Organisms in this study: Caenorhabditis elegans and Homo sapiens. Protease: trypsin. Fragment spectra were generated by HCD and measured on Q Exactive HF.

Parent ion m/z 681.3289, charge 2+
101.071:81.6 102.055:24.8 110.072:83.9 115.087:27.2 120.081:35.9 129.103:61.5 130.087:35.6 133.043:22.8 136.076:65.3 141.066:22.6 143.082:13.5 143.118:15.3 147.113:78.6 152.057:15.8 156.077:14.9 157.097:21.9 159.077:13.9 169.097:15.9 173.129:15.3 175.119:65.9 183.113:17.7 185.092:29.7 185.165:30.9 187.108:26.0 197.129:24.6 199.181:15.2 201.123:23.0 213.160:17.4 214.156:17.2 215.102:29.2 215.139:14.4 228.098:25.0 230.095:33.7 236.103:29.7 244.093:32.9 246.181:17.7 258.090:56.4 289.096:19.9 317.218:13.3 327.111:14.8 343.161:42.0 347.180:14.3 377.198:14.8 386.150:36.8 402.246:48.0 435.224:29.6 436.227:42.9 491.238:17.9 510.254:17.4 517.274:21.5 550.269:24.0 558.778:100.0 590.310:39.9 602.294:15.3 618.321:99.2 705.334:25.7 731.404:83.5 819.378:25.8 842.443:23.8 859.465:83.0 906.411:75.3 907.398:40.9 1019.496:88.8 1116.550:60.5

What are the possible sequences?
ASSPC[+57.0215]QITDNLR
Reliability: 99%

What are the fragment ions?
* 101.071 = imm Q
* 133.043 = imm C(cam)
* 141.066 = b2-H2O+
* 159.077 = b2+
* 175.119 = y1+
* 228.098 = b3-H2O+
* 343.161 = b4+
* 386.150 = int(PC[+57.0215]Q)
* 402.246 = y3+
* 510.254 = y8++
* 517.274 = y4+
* 550.269 = y9-NH3++
* 558.778 = y9++
* 602.294 = y10++
* 618.321 = y5+
* 731.404 = y6+
* 842.443 = y7-NH3+
* 859.465 = y7+
* 1019.496 = y8+
* 1116.550 = y9+

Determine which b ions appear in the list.
b2 and b4.

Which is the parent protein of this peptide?
Low-density lipoprotein receptor-related protein (lrp-1, Q04833, Caenorhabditis elegans), residues 2396 to 2407.

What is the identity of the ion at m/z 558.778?
The identity of the m/z 558.778 peak is y9++: the last 9 residues (PCQITDNLR), charge 2+.

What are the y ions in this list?
y1, y3, y4, y5, y6, y7, y8, y9 and y10.